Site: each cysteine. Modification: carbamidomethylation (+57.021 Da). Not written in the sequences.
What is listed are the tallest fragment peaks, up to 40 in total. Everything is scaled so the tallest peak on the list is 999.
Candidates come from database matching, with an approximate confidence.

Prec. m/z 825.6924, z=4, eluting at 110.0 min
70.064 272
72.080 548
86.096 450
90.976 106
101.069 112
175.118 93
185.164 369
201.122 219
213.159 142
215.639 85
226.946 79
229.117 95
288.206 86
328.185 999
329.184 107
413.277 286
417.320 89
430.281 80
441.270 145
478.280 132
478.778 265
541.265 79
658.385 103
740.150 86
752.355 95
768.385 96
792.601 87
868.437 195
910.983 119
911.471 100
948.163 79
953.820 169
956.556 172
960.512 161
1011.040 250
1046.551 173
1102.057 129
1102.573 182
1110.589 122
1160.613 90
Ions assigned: 70.064 imm(P) | 72.080 imm(V) | 86.096 imm(L/I) | 101.069 imm(Q) | 175.118 y1 | 185.164 a2 | 201.122 internal-TV | 213.159 b2 | 215.639 y4²⁺ | 229.117 internal-LD | 288.206 y2 | 328.185 b3 | 413.277 a4 | 430.281 y4 | 441.270 b4 | 478.280 y9²⁺ | 658.385 y6 | 868.437 b8 | 910.983 y17²⁺ | 953.820 y27³⁺ | 960.512 y18²⁺ | 1011.040 y19²⁺ | 1046.551 y20²⁺ | 1102.057 y21-NH3²⁺ | 1110.589 y21²⁺
Proposed sequence: VLDIPESNLVQATVESQHVDLGPSLDLAALR (0.90)
PTMs: none
Calculated mass: 3298.7409 Da
Error: -0.1 ppm
Matched intensity: 76%
Bonds covered: 14 of 30
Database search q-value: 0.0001
From protein: Uncharacterized protein (HFX_0293, I3R1C2)
Protein's organism: Haloferax mediterranei
Order not fixed by the main ion series: V1-L2, P5-N8, L9-V10, E15-G22, P23-L25, D26-L27

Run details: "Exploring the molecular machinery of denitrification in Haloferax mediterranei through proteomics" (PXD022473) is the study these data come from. The material is from Haloferax mediterranei ATCC 33500. Sample details: strain: R-4 (ATCC 33500); material: membrane fraction (detergent micelles); genotype: wild type; treatment: anaerobic with 50 mM nitrate (denitrifying); time: 6 days anaerobic incubation; medium: 20% salt water with 0.5% yeast extract; extract: Triton X-100 solubilised membrane proteins; method: reversed-phase peptide LC, positive ESI QTOF, Auto MS/MS. Protease used: trypsin. Fragmentation was done with CID.